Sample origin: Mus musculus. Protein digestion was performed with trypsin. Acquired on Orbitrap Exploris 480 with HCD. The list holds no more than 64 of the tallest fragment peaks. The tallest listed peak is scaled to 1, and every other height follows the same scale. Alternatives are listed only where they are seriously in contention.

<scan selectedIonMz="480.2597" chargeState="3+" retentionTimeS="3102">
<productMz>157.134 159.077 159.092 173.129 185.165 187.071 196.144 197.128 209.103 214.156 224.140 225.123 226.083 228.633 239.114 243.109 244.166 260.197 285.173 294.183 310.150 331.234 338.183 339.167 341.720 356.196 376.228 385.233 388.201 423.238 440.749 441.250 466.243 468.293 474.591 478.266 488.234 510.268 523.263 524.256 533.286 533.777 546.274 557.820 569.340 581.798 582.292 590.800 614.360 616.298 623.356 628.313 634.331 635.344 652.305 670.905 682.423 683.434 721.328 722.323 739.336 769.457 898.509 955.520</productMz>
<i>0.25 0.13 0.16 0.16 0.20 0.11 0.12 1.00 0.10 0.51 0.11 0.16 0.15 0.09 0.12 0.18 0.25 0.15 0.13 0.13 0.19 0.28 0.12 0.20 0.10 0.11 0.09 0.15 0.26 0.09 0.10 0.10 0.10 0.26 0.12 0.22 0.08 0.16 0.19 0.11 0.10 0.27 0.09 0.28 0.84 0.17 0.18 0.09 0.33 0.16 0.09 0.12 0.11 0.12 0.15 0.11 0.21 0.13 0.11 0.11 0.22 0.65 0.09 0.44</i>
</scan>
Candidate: QINQGESITHALK 0.99
Modifications: none; Elemental formula: C61H103N19O21; Calculated mass: 1437.7576 Da; Cleavages seen: 9 of 12; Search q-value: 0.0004; Taxon: Mus musculus; Cleavage: one end was not made by the enzyme
Identified fragments:
  260.197 y2
  331.234 y3
  468.293 y4
  569.340 y5
  285.173 y5^2
  682.423 y6
  341.720 y6^2
  769.457 y7
  385.233 y7^2
  898.509 y8
  955.520 y9
  478.266 y9^2
  356.196 b3
  376.228 y7-H2O^2
  440.749 y8-H2O^2
  533.286 y10-H2O^2
  533.777 y10-NH3^2
  590.800 y11-NH3^2
  224.140 b2-H2O
  225.123 b2-NH3
  338.183 b3-H2O
  339.167 b3-NH3
  466.243 b4-H2O
  523.263 b5-H2O
  652.305 b6-H2O
  739.336 b7-H2O
  214.156 a2
  474.591 precursor-NH3^3
  159.077 int(GE-CO)
  187.071 int(GE)
  209.103 int(HA)
  239.114 int(TH)
  243.109 int(NQ)
  310.150 int(THA)
  423.238 int(ITHA)
  441.250 y8-H2O^2 M+1